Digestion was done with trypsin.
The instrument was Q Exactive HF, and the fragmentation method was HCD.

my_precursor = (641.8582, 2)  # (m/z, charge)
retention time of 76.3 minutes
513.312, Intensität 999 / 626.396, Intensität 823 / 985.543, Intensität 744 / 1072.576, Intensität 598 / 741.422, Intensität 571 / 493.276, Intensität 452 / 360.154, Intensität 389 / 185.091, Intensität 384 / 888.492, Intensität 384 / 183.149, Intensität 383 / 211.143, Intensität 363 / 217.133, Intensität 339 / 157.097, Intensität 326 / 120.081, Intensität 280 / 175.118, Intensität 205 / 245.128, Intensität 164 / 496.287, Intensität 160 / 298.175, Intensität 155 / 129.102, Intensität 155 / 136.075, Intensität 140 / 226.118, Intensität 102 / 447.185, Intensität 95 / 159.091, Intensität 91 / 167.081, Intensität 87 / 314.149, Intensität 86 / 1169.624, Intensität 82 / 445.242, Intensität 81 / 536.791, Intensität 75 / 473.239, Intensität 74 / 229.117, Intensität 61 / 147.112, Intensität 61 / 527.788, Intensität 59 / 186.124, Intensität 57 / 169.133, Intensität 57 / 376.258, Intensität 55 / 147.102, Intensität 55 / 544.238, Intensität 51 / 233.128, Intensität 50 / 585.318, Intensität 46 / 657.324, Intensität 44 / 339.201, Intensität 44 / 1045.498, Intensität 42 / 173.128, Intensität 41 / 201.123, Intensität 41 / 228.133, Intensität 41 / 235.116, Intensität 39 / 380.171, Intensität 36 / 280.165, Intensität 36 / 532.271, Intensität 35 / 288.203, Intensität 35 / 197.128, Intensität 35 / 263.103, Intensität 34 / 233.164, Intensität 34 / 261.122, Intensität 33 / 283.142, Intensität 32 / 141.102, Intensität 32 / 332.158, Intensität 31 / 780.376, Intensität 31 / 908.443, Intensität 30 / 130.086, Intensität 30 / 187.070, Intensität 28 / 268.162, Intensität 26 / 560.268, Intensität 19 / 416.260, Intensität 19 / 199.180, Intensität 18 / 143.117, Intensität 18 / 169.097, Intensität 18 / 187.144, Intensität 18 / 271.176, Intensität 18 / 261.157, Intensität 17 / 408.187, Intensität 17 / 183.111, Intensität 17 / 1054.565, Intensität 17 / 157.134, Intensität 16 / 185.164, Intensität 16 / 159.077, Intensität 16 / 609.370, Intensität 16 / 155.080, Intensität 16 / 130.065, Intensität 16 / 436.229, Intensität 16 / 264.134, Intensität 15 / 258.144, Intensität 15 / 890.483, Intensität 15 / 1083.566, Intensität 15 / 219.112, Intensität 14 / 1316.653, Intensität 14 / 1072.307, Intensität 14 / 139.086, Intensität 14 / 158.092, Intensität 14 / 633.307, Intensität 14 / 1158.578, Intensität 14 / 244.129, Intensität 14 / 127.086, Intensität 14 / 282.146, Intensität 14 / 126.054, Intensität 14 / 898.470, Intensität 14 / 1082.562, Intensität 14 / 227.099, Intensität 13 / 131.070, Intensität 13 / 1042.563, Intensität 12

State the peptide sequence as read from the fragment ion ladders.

Taking the precursor at m/z 641.8582 with its charge of 2+, we get a neutral mass of 1281.702 Da.

y ladder as read from the C-terminus, with water plus a proton (19.018) as the base:
y1 175.118: +156.100 = R
y2 288.203: +113.085 = L/I
y3 416.260: +128.057 = Q
y4 513.312: +97.052 = P
y5 626.396: +113.084 = L/I
y6 741.422: +115.026 = D
y7 888.492: +147.070 = F
y8 985.543: +97.051 = P
y9 1072.576: +87.033 = S
y10 1169.624: +97.048 = P
Subtract the last y ion from the whole peptide (MH+): 113.09 = L/I

From a start of one proton (1.007), the b ions read from the N-terminal end:
b2 211.143: +210.136 = possibly L/I + P
b3 298.175: +87.032 = S
b(n) 657.324: +359.149 = a gap of unknown composition

The match is LPSPFDIPQIR (calculated mass 1281.708 Da). These steps cannot tell L from I.

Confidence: very high
Peak annotations: 120.08: imm(F), 157.10: int(PS-CO), 158.09: y1-NH3+, 167.08: int(PS-H2O), 175.12: y1+, 183.15: a2+, 185.09: int(PS), 201.12: int(DI-CO), 211.14: b2+, 217.13: int(PF-CO), 226.12: int(PQ), 229.12: int(DI), 245.13: int(PF), 263.10: int(FD), 264.13: int(PSP-H2O), 271.18: y2-NH3+, 280.17: b3-H2O+, 282.15: int(PSP), 288.20: y2+, 298.18: b3+, 314.15: int(SPF-H2O), 332.16: int(SPF), 339.20: int(IPQ), 360.15: int(PFD), 416.26: y3+, 447.19: int(SPFD), 473.24: int(PFDI), 493.28: y8++, 496.29: y4-NH3+, 513.31: y4+, 527.79: y9-H2O++, 536.79: y9++, 544.24: int(PSPFD), 585.32: y10++, 609.37: y5-NH3+, 626.40: y5+, 657.32: b6+, 741.42: y6+, 888.49: y7+, 985.54: y8+, 1054.57: y9-H2O+, 1072.58: y9+, 1169.62: y10+